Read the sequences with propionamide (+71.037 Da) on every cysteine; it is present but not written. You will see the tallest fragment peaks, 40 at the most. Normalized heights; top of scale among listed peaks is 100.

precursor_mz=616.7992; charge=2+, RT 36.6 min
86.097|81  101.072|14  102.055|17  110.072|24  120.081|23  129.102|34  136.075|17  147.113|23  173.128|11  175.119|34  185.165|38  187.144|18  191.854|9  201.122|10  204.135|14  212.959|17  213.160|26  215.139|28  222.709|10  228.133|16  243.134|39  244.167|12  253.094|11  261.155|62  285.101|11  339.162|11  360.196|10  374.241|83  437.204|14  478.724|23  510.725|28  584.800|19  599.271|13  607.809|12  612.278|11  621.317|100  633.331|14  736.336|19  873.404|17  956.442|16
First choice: VIM(ox)HDPFAMR
Match confidence: 99%
PTMs: oxidation on M3 | Theoretical neutral mass: 1231.5842 Da | Backbone bonds with an ion: 5 of 9 | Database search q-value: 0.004 | Neutral mass: 1231.584 Da | Residues the ladder does not order: V1-I2, P6-M9
Peaks accounted for:
- y1, 175.119
- y5, 621.317
- y6, 736.336
- y7, 873.404
- y7++, 437.204
- y8++, 510.725
- b2, 213.160
- b3, 360.196
- b5, 612.278
- y8-CH4SO, 956.442
- y8-CH4SO++, 478.724
- a2, 185.165
- precursor-CH4SO++, 584.800
- internal-HD, 253.094
- internal-M(ox)H, 285.101
- imm L/I, 86.097
- imm H, 110.072
- imm F, 120.081

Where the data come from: organism=Bos taurus. Sample details: strain: German Holstein; material: kidney cortex and medulla; medium: total mixed ration, 15% crude protein. Proteins were cut into peptides with trypsin. The peptides were measured on Q Exactive HF.